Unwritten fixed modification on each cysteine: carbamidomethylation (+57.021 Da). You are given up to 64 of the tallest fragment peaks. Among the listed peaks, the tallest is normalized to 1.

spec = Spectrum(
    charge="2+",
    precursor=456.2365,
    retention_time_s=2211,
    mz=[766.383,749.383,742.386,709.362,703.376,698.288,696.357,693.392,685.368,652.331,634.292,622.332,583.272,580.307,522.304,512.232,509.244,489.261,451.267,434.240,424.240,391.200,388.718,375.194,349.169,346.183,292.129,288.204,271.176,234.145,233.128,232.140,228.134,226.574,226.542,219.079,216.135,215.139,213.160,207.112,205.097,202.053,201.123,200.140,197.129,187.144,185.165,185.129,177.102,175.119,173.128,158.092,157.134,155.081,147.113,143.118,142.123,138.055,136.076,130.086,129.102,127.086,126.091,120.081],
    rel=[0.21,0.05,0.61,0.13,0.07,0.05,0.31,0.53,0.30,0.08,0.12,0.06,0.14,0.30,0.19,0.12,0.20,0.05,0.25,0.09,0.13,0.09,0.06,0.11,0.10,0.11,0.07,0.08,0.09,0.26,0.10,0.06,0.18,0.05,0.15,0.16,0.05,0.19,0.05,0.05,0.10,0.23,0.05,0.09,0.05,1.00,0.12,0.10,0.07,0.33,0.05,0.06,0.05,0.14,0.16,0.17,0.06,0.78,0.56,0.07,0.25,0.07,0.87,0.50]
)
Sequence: AM(+15.99)IEYIR
Chance of being right: 0.99
PTMs: oxidation on M2; Cleavages seen: 5 of 6; Organism: Fervidobacterium changbaicum; Peptide ends: one end was not made by the enzyme; Residues whose order the peaks leave open: A1-M2
Fragment ions: 175.119 y1 +R, 288.204 y2 +I, 451.267 y3 +Y, 580.307 y4 +E, 693.392 y5 +I, 219.079 b2 +AM(+15.99), 158.092 y1-NH3, 271.176 y2-NH3, 434.240 y3-NH3, 155.081 b2-CH4SO, 424.240 precursor-CH4SO²⁺, 136.076 Y immonium

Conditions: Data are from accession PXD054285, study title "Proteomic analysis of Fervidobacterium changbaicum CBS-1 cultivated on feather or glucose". Taxonomy: Fervidobacterium changbaicum. Protein digestion was performed with trypsin. The peptides were measured on Orbitrap Exploris 480.